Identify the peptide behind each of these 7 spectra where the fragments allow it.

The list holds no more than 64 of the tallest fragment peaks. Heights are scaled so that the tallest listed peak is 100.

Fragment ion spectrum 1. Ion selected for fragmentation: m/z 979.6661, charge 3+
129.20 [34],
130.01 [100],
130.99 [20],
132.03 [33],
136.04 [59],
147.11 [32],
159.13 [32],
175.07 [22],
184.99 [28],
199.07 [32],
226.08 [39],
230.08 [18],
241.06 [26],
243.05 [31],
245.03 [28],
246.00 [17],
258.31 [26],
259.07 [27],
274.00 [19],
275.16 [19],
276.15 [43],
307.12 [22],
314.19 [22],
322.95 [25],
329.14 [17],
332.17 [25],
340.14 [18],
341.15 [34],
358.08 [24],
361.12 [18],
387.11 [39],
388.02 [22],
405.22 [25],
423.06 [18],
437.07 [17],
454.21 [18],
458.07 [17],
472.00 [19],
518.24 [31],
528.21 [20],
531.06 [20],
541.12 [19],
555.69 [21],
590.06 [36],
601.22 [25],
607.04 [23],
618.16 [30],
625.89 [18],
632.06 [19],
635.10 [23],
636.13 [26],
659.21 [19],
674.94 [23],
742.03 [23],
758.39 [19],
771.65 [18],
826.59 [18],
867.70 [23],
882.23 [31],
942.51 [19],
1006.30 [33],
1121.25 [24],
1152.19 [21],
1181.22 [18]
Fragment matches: none
ID: unassigned

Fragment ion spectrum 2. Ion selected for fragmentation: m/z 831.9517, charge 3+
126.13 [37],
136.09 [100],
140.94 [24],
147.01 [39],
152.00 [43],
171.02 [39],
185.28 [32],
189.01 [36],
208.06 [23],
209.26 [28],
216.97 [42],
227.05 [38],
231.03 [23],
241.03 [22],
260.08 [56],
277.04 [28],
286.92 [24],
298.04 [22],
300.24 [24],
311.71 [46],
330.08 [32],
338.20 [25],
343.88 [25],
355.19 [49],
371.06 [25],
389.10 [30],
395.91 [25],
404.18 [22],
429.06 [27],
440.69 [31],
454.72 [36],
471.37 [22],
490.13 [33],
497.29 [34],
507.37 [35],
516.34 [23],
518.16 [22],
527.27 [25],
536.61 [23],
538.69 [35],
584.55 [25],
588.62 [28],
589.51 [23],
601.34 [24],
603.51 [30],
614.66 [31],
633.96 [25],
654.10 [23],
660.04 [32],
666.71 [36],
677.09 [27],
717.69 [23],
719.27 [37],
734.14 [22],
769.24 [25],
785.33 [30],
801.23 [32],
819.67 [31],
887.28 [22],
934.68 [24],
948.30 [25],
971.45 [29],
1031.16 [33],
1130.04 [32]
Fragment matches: [(147.01, "y1"), (260.08, "y2"), (389.10, "y3"), (490.13, "y4"), (216.97, "b2"), (371.06, "y3-H2O"), (717.69, "y12-H3PO4^2"), (887.28, "b7-H2O"), (404.18, "b7-H3PO4^2"), (1031.16, "b9-H3PO4"), (189.01, "a2"), (516.34, "y9^2 or b9-H3PO4^2"), (136.09, "Imm-Y")]
ID: DTYS[+79.9663]DRSGS[+79.9663]S[+79.9663]S[+79.9663]PDSEITELK
Posterior probability: 0.15
Alternative assignments: DTYS[+79.9663]DRS[+79.9663]GS[+79.9663]SS[+79.9663]PDSEITELK - 0.15; DTYS[+79.9663]DRS[+79.9663]GSS[+79.9663]S[+79.9663]PDSEITELK - 0.15; DTYSDRS[+79.9663]GS[+79.9663]S[+79.9663]S[+79.9663]PDSEITELK - 0.05; something unlisted - 0.50
Same sequence; the site is what is uncertain.

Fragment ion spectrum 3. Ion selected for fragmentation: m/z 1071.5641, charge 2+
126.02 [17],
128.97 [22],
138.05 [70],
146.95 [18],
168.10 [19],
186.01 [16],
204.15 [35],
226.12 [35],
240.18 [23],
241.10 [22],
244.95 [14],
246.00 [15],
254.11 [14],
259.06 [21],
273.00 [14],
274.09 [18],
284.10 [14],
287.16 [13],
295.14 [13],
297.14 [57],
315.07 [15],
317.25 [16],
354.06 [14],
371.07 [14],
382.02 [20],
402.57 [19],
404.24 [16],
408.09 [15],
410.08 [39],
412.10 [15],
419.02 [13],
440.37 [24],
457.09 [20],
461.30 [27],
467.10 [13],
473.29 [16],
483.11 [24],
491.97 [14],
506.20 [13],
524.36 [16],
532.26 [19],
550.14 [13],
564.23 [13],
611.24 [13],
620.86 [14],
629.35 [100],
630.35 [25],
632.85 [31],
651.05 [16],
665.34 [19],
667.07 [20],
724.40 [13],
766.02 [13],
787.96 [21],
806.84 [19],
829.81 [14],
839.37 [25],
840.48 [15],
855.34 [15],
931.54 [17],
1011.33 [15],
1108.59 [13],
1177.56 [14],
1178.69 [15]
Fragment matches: [(146.95, "y1"), (317.25, "y3"), (404.24, "y4"), (461.30, "y5"), (532.26, "y6"), (629.35, "y7"), (839.37, "y9"), (1011.33, "y11"), (506.20, "y11^2"), (1108.59, "y12"), (483.11, "b4"), (128.97, "y1-H2O"), (611.24, "y7-H2O"), (724.40, "y8-H2O"), (1177.56, "y13-H3PO4"), (240.18, "b2-H2O"), (630.35, "y7 iso1"), (840.48, "y9 iso1")]
ID: EKPQALVTS[+79.9663]PATPLPAGSGIK
Posterior probability: 0.70
Alternative assignments: EKPQALVT[+79.9663]SPATPLPAGSGIK - 0.25
Same sequence; the site is what is uncertain.

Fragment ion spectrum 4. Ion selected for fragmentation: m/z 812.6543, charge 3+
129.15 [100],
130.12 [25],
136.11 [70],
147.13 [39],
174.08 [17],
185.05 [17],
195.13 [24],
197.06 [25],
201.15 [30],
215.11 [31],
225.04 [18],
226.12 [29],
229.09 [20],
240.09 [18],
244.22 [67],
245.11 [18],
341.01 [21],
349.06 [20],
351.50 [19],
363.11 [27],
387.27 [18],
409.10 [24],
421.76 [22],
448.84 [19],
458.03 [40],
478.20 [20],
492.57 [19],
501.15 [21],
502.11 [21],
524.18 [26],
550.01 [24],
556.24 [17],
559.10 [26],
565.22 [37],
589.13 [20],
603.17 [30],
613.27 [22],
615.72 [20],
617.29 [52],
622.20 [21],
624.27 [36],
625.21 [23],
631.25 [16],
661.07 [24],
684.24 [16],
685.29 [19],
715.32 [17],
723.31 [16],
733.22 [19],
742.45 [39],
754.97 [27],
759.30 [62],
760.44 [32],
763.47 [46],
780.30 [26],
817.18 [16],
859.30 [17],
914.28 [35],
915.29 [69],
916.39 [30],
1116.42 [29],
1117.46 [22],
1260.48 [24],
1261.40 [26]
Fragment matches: [(147.13, "y1"), (349.06, "y3"), (478.20, "y4"), (565.22, "y5"), (759.30, "y7"), (915.29, "y9"), (201.15, "b3^2"), (617.29, "b5"), (409.10, "b7^2"), (129.15, "y1-H2O"), (684.24, "y6-H2O"), (685.29, "y6-NH3"), (914.28, "b8-H2O"), (501.15, "b9-H3PO4^2"), (1116.42, "b10-H3PO4"), (1260.48, "b12-H3PO4"), (631.25, "b12-H3PO4^2"), (859.30, "b16-NH3^2 or b16-H2O^2"), (780.30, "parent-H3PO4^3"), (136.11, "Imm-Y"), (760.44, "y7 iso1"), (916.39, "y9 iso1"), (1117.46, "b10-H3PO4 iso1")]
ID: ERDSELSDS[+79.9663]DSGYGVGHSESDK
Posterior probability: 0.50
Alternative assignments: ERDSELSDSDS[+79.9663]GYGVGHSESDK - 0.35; ERDSELS[+79.9663]DSDSGYGVGHSESDK - 0.10
Same sequence; the site is what is uncertain.

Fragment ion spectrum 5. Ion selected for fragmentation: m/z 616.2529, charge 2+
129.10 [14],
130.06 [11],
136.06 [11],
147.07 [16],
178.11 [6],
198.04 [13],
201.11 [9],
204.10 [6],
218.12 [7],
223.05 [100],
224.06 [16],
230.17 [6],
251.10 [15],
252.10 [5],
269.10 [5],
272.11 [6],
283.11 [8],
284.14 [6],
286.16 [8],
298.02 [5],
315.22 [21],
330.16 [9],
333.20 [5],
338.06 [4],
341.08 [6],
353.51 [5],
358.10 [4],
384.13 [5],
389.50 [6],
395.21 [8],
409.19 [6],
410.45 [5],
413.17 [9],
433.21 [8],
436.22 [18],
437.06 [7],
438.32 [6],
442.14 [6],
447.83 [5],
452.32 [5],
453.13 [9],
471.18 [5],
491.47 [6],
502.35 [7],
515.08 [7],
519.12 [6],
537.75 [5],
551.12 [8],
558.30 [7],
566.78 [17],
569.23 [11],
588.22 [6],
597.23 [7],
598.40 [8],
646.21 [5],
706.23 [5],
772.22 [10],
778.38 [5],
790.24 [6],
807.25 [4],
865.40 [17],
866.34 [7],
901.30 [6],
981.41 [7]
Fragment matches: [(147.07, "y1"), (218.12, "y2"), (315.22, "y3"), (569.23, "y5"), (706.23, "y6"), (807.25, "y7"), (981.41, "y9"), (251.10, "b2"), (338.06, "b3"), (129.10, "y1-H2O"), (201.11, "y2-NH3"), (384.13, "y4-H3PO4"), (471.18, "y5-H3PO4"), (551.12, "y5-H2O"), (790.24, "y7-NH3"), (223.05, "a2"), (136.06, "Imm-Y")]
ID: SYSSTHSS[+79.9663]PAK
Posterior probability: 0.80
Alternative assignments: SYSSTHS[+79.9663]SPAK - 0.20
Same sequence; the site is what is uncertain.

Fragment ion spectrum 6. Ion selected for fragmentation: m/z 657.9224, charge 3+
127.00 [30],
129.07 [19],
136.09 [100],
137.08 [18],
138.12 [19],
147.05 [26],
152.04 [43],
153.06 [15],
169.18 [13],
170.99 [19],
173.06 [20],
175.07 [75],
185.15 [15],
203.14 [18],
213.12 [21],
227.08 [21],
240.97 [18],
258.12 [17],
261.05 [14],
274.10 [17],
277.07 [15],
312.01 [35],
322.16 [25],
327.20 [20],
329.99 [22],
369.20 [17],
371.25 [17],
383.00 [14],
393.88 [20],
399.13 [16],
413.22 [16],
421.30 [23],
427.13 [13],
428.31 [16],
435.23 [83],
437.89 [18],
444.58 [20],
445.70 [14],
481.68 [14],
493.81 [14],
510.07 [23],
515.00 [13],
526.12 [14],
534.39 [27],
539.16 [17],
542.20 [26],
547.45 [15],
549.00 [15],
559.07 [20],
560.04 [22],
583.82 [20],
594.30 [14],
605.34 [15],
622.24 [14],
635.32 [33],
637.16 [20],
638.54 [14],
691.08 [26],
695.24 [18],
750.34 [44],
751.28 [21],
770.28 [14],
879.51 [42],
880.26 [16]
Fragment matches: none
ID: none found

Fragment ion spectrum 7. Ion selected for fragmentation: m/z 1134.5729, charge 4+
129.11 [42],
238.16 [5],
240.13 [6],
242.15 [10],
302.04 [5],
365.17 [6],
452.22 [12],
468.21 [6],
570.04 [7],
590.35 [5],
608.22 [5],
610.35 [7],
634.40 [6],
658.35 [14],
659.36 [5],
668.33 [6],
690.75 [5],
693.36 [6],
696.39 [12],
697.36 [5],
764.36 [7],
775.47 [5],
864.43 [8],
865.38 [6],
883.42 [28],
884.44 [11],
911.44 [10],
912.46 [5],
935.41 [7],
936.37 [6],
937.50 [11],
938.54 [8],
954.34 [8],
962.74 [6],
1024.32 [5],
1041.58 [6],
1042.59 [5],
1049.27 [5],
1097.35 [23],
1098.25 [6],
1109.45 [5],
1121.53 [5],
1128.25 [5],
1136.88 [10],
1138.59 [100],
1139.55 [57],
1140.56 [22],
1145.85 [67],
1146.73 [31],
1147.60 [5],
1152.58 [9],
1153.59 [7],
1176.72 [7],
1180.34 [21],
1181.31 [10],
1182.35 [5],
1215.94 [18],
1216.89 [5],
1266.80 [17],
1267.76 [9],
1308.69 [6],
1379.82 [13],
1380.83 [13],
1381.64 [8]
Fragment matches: none
ID: no confident match

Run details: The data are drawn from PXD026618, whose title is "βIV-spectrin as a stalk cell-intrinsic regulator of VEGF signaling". The material is from Mus musculus. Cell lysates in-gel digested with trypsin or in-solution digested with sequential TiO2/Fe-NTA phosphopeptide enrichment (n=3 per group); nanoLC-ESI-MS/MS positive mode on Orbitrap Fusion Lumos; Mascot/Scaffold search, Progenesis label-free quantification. Instrument of acquisition: Orbitrap Fusion Lumos. Fragments were measured at unit resolution, so match them within 0.5 m/z.